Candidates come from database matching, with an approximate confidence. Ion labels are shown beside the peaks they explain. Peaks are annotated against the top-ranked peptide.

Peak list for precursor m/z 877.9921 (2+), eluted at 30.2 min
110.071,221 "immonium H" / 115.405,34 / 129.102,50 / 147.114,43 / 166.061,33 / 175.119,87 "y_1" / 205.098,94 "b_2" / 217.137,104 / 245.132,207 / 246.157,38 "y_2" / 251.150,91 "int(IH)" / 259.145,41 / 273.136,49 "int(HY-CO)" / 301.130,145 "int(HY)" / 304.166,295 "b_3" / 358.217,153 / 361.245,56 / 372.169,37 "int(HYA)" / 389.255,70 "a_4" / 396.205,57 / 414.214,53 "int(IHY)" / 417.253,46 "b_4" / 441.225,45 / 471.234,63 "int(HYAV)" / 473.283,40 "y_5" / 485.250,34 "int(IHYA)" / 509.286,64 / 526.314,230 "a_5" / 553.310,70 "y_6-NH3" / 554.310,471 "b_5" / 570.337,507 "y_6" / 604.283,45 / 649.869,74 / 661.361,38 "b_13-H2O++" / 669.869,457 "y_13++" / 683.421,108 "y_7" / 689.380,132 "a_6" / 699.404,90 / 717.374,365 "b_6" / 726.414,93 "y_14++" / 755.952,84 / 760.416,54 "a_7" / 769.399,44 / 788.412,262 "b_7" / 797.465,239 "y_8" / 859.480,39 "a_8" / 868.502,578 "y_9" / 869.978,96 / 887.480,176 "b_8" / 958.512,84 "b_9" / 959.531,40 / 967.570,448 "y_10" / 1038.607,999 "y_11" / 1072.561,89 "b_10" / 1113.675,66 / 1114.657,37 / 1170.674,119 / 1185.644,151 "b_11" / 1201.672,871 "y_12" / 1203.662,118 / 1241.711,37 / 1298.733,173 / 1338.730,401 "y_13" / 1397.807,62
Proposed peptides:
1) FGVIHYAVANIPGAVAR (confident)
PTMs: none; Calculated mass: 1753.9628 Da; Precursor error: +3.9 ppm; Bond coverage: 13 of 16; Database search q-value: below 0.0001; Protein: Alanine dehydrogenase (ald, Q6LX40); Protein positions: 292-308; Neutral mass: 1753.970 Da; Order taken from the database: F1-G2, G13-V15
Further peaks fit a co-eluting peptide: MIIVGAGPGDKELITIK/2 at m/z 878.00, with 147.114 -> y_1, 245.132 -> b_2, 358.217 -> b_3, 361.245 -> y_3, 1170.674 -> y_11, 1241.711 -> y_12, 1298.733 -> y_13, 1397.807 -> y_14

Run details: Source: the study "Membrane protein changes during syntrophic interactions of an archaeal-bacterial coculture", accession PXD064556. The study's record names Nitratidesulfovibrio vulgaris str. Hildenborough and Methanococcus maripaludis S2. The sample: treatment: monoculture; material: whole cells; medium: CCMA medium, anaerobic, 37 °C; time: stationary phase. The protein sample was treated with trypsin for digestion. The instrument was Orbitrap Exploris 480, and the fragmentation method was HCD.